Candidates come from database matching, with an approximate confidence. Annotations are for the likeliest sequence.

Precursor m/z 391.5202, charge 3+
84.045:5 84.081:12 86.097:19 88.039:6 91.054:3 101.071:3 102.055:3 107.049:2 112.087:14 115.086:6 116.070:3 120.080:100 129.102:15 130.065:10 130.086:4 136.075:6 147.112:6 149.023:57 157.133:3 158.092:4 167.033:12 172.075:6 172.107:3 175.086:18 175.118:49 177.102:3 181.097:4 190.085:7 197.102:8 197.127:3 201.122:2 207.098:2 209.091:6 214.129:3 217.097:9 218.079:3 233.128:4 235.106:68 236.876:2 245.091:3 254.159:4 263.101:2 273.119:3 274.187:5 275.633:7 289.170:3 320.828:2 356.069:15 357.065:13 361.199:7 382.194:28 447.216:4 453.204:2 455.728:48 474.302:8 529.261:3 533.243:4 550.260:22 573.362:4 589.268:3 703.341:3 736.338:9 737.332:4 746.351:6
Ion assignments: {"immonium F": 120.080, "a2": 235.106, "y1": 175.118, "y7^2": 455.728, "y6^2": 382.194, "y4": 550.260, "immonium R-NH3": 112.087, "internal FGR": 361.199, "y4^2": 275.633, "a1": 88.039, "y6-NH3": 746.351, "immonium Y": 136.075, "y1-NH3": 158.092, "y7-NH3^2": 447.216, "internal RP": 254.159, "y2-NH3": 273.119, "internal GR": 214.129, "y8^2": 529.261, "b2-H2O": 245.091, "b2": 263.101, "y3": 453.204}
Possible identities:
1. DFFGRPYDR - firm
Mods: none | Calculated monoisotopic mass: 1171.5411 Da | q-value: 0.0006 | Protein's organism: Nitrospira moscoviensis | Order not shown by the fragments: G4-R5, Y7-D8

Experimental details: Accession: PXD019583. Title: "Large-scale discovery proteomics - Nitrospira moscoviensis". The sample material stems from Nitrospira moscoviensis. Digestion of the proteins employed trypsin. Recorded on Q Exactive.